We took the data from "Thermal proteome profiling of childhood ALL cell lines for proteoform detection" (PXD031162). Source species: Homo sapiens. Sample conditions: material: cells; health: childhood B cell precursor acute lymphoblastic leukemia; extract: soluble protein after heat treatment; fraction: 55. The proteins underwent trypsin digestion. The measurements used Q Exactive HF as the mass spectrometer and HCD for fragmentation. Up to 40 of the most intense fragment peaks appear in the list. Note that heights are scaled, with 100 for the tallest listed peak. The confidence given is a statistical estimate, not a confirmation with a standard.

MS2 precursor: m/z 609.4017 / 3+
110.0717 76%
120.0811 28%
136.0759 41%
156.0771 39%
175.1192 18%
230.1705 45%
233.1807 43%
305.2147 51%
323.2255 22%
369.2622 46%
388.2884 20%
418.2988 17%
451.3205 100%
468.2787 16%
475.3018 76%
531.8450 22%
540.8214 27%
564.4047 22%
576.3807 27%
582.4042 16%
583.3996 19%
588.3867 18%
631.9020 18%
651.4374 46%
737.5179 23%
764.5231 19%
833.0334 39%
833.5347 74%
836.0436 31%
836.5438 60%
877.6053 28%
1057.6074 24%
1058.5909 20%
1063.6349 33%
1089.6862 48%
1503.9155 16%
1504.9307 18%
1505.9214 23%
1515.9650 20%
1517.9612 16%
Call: [TMTpro]-K[TMTpro]PDILSIK[TMTpro]
Assignment confidence: 0.99
PTMs: a TMTpro tag on the N-terminus, a TMTpro tag on K1 and a TMTpro tag on K8
Molecular formula: C66[13C]21H151N13[15N]6O21
Source protein: Protein downstream neighbor of Son (DONSON, Q9NYP3)
Protein positions: 376-383
Protein's organism: Homo sapiens
Precursor neutral mass: 1825.183 Da
Residues whose order the peaks leave open: P2-D3
What each peak is:
y1 +K[TMTpro]: 451.3205
y2 +I: 564.4047
y3 +S: 651.4374
y4 +L: 764.5231
y5 +I: 877.6053
y7 +PD: 1089.6862
b1 +[TMTpro]-K[TMTpro]: 737.5179
b1^2: 369.2622
b3^2 +PD: 475.3018
b4^2 +I: 531.8450
b5^2 +L: 588.3867
b6^2 +S: 631.9020
cleaved tag: 305.2147